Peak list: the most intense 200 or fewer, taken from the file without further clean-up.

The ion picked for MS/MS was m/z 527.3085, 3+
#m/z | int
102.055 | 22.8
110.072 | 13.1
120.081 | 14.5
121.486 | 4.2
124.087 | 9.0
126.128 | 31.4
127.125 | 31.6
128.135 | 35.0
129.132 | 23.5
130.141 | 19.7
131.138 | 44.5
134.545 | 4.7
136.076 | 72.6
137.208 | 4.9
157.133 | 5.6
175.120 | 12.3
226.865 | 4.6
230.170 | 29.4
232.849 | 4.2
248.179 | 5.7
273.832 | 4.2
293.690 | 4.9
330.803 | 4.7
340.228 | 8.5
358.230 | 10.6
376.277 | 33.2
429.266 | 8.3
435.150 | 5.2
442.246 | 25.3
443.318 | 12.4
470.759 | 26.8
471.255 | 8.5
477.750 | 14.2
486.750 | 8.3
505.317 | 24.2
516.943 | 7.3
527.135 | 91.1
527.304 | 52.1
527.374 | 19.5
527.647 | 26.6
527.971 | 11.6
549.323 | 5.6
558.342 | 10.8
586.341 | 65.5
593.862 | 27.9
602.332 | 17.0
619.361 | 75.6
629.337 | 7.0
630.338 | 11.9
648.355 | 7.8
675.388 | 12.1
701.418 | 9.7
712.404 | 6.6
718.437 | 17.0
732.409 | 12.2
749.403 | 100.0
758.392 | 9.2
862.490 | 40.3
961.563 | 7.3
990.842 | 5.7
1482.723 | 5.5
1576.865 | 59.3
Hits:
1. (+229.16)-QVEYLVNEK(+229.16) 99%
Error: +0.9 ppm | Share of listed intensity explained: 54% | Backbone bonds with an ion: 7 of 8 | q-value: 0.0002 | Residues whose order the peaks leave open: V2-E3
Labelled peaks: 102.055 immonium E, 126.128 reporter, 127.125 reporter, 128.135 reporter, 129.132 reporter, 130.141 reporter, 131.138 reporter, 136.076 immonium Y, 230.170 whole tag, 358.230 b1, 376.277 y1, 505.317 y2, 558.342 a3, 586.341 b3, 602.332 y3-NH3, 619.361 y3, 718.437 y4, 749.403 b4, 862.490 b5, 961.563 b6

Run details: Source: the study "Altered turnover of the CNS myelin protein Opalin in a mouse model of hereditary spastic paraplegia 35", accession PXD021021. Taxonomy: Mus musculus. Conditions of this sample: material: brain myelin; mixed conditions: wild type and FA2H knockout at 6, 13 and 17 months. Proteins were digested with trypsin. Recorded on LTQ Orbitrap Velos. Note that fragments of known charge are reported as if singly charged.